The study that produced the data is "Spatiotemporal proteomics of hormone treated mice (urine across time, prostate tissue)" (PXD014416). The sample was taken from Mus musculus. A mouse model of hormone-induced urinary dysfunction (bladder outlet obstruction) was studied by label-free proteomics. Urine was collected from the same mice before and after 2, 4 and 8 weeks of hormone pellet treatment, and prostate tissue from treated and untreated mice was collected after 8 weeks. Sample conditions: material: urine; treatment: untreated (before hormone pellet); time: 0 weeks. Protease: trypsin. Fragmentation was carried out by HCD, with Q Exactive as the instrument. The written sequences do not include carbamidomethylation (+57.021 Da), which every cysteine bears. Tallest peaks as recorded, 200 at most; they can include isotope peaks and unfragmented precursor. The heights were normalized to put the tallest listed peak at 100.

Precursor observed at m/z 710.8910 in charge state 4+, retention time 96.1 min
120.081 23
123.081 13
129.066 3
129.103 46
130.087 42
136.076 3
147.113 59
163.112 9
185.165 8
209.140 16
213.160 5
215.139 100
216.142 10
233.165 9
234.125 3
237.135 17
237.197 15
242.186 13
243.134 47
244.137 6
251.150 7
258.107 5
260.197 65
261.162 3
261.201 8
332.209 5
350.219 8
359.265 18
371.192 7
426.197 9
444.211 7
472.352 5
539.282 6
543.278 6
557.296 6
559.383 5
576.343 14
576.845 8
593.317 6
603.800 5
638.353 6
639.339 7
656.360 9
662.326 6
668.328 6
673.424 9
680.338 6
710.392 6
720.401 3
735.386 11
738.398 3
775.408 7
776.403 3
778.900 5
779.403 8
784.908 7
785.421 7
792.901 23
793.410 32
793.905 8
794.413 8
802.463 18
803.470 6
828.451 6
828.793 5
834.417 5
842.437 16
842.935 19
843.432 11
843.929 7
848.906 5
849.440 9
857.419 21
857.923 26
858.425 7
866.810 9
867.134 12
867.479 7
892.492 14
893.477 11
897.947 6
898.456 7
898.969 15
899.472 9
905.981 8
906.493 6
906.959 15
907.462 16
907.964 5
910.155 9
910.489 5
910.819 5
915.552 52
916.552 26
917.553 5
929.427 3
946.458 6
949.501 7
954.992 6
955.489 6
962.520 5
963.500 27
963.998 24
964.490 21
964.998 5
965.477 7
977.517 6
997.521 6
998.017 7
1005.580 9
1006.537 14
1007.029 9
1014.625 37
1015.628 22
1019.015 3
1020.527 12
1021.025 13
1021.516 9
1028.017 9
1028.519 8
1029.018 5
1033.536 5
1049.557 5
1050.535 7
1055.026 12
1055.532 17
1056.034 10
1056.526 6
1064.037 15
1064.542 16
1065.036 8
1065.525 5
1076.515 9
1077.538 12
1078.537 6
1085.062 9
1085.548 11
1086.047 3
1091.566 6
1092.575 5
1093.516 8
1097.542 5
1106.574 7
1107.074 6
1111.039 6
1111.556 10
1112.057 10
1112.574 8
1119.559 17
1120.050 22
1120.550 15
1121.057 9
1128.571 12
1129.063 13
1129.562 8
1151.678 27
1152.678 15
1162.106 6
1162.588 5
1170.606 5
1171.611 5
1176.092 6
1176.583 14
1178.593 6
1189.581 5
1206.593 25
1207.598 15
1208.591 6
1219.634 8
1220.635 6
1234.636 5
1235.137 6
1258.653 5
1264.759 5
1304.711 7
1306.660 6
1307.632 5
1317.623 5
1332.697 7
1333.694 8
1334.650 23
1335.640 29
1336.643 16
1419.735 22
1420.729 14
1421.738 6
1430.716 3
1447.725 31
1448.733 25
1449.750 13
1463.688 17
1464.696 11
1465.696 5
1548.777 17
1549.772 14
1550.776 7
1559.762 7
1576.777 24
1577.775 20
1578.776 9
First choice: IEDNGNFRLFLEQIHVLENSLVLK, probability 0.99
Mods: none
Chemical formula: C129H206N34O38
Precursor mass error: +4.1 ppm
Measured neutral mass: 2839.535 Da
Order not fixed by the main ion series: I1-E2, D3-F10, L11-Q13
What each peak is: imm. F at 120.081; y1-H2O at 129.103; y1-NH3 at 130.087; y1 at 147.113; int. VL-CO at 185.165; int. HV-CO at 209.140; int. VL at 213.160; a2 at 215.139; a2 isotope at 216.142; int. LF-CO at 233.165; int. HV at 237.135; y2-H2O at 242.186; b2 at 243.134; b2 isotope at 244.137; int. IH at 251.150; int. EQ at 258.107; y2 at 260.197; int. LF at 261.162; y2 isotope at 261.201; int. IHV at 350.219; y3 at 359.265; int. LEQ at 371.192; int. LENS at 444.211; y4 at 472.352; y5 at 559.383; y10 2+ at 576.343; y10 2+ isotope at 576.845; b10 2+ at 603.800; y6 at 673.424; y7 at 802.463; y7 isotope at 803.470; y22 3+ at 866.810; y8 at 915.552; y8 isotope at 916.552; y8 2nd isotope at 917.553; b16-NH3 2+ at 954.992; b16-NH3 2+ isotope at 955.489; b16 2+ at 963.500; b16 2+ isotope at 963.998; y9 at 1014.625; y9 isotope at 1015.628; y10 at 1151.678; y10 isotope at 1152.678; b20-H2O 2+ at 1176.092; b20-NH3 2+ at 1176.583; a10 at 1178.593; b10 at 1206.593; b10 isotope at 1207.598; y11 at 1264.759; b12-H2O at 1430.716; a13 at 1548.777; a13 isotope at 1549.772; a13 2nd isotope at 1550.776; b13-NH3 at 1559.762; b13 at 1576.777; b13 isotope at 1577.775; b13 2nd isotope at 1578.776